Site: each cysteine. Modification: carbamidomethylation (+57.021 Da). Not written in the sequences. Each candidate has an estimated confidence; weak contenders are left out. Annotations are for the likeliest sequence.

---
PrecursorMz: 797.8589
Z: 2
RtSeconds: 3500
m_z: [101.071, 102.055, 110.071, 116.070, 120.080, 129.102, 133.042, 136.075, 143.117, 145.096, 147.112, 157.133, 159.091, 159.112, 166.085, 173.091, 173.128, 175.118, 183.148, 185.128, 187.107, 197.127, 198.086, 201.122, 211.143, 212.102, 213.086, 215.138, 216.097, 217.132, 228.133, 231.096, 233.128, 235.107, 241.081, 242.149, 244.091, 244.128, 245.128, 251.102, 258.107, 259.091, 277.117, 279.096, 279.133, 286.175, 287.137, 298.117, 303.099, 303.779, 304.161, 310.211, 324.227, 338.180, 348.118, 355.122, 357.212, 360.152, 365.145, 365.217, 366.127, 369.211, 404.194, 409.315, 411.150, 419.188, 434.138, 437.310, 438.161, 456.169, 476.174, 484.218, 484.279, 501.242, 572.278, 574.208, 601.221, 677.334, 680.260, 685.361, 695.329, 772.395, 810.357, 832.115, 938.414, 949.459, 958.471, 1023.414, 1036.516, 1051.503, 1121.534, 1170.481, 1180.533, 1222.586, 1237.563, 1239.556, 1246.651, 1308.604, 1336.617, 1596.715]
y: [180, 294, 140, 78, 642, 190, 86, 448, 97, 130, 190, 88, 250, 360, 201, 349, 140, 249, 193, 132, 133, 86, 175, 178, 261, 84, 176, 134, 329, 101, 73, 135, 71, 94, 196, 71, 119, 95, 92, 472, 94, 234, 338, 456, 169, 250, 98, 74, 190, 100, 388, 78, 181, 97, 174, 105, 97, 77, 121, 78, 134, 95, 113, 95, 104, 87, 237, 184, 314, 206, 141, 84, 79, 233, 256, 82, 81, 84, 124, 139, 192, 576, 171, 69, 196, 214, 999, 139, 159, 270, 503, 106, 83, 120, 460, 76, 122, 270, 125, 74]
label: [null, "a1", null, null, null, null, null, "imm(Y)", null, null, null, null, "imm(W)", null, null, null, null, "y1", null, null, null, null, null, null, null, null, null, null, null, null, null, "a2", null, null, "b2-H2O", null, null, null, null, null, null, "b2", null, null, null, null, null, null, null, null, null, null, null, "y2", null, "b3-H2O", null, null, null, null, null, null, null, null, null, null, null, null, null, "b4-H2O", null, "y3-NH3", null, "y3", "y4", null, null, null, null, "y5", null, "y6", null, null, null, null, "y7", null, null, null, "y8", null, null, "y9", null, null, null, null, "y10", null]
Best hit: EENTYWSLAYYR - confident
Molecular formula: C74H99N17O23
Calculated monoisotopic mass: 1593.7100 Da
Explained intensity: 28%
Observed mass: 1593.703 Da

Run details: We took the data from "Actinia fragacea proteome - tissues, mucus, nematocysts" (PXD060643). The sample analysed here came from Actinia fragacea. Protease: trypsin. Peptides were fragmented with HCD and the spectra were recorded on Q Exactive HF.